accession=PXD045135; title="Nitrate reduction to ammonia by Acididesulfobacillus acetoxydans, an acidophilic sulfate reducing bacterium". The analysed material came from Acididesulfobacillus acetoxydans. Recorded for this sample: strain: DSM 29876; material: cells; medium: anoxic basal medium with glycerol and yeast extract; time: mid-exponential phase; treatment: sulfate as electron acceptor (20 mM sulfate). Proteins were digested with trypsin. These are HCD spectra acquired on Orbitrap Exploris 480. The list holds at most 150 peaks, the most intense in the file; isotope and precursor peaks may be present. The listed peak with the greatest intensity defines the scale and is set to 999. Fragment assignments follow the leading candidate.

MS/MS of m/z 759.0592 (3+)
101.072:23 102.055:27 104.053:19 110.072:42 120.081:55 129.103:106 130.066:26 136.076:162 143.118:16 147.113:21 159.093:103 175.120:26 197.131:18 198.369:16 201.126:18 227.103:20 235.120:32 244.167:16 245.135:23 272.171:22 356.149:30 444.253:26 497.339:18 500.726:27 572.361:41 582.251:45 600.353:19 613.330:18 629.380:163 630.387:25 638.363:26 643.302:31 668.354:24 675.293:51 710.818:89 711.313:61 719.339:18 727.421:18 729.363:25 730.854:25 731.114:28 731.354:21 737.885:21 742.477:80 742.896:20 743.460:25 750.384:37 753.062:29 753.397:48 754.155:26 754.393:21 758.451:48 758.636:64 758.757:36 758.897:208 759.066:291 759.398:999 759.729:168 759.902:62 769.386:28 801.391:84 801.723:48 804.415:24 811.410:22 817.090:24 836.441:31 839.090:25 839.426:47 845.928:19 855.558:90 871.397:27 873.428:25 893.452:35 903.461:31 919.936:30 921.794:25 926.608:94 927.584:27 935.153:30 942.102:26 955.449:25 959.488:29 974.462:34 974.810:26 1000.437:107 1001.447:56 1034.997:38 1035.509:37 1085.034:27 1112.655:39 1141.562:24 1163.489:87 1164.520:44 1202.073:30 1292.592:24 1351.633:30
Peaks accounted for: y1 +R 175.12 | y2 +P 272.17 | y4 +TA 444.25 | y5 +K 572.36 | y6 +G 629.38 | y8 +LL 855.56 | y10 +WA 1112.66 | y11^2+ +Y 638.36 | b7 643.30 | b9 +PM 871.40 | b10 +E 1000.44 | b10^2+ 500.73 | b11 +Y 1163.49 | b11^2+ 582.25 | b12^2+ +W 675.29 | b13^2+ +A 710.82 | y18-NH3^2+ 974.46 | parent-H2O^3+ 753.06 | Imm-E 102.06 | Imm-M 104.05 | Imm-Y 136.08 | Imm-W 159.09 | y6 isotope 630.39 | parent-H2O^3+ isotope 753.40 | b10 isotope 1001.45
Candidate sequences:
1. RPGGGMSPMEYWALLGKTAPR (99%)
Modifications: none
Mass error: +6.9 ppm
Bond coverage: 11 of 20
From protein: Antifreeze-like/N-acetylneuraminic acid synthase C-terminal (DEACI_2064, A0A8S0WRA5)
Order not fixed by the main ion series: R1-S7, P8-M9, T18-A19